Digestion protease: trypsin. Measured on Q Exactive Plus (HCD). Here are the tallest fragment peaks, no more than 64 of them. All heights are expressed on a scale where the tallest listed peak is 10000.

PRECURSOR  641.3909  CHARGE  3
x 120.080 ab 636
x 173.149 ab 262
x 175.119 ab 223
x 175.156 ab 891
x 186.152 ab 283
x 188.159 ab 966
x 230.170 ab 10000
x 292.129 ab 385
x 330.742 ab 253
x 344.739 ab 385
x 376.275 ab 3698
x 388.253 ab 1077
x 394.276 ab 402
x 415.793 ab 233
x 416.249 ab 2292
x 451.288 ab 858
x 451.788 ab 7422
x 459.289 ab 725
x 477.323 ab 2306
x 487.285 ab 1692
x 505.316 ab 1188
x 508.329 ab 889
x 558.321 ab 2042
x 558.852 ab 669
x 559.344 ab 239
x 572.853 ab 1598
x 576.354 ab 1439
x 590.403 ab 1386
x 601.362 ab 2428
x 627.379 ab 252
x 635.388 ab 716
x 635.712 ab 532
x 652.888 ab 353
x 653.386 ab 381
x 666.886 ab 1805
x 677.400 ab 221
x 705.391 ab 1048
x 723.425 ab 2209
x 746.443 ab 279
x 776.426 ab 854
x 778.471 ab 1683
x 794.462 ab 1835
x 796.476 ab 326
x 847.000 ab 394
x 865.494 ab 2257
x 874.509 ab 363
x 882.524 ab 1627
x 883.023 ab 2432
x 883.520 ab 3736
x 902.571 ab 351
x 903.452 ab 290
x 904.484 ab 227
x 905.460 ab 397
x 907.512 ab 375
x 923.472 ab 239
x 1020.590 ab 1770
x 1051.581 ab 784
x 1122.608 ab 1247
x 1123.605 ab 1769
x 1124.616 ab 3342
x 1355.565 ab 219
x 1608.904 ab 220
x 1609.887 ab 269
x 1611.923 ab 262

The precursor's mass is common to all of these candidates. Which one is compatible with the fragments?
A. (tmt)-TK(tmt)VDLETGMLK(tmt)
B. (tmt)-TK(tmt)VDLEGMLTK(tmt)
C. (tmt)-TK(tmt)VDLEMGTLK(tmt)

Select B ((tmt)-TK(tmt)VDLEGMLTK(tmt)). b and y ion matches: 11 for A, 16 for B and 13 for C.

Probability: 99%
Peak labels: intact tag at 230.170, b2²⁺ at 344.739, y1 at 376.275, b3²⁺ at 394.276, b4²⁺ at 451.788, y2 at 477.323, b5²⁺ at 508.329, b6²⁺ at 572.853, y3 at 590.403, b7²⁺ at 601.362, parent-H2O³⁺ at 635.388, parent-NH3³⁺ at 635.712, b8²⁺ at 666.886, b9²⁺ at 723.425, y5 at 778.471, y10²⁺ at 796.476, b4 at 902.571, y6 at 907.512, y7 at 1020.590
Another precursor seems to contribute: (tmt)-WAAFAEK(tmt) [z=2] - b2 at 487.285, y2 at 505.316, b3 at 558.321, y3 at 576.354, b4 at 705.391, b5 at 776.426, y5 at 794.462, y6 at 865.494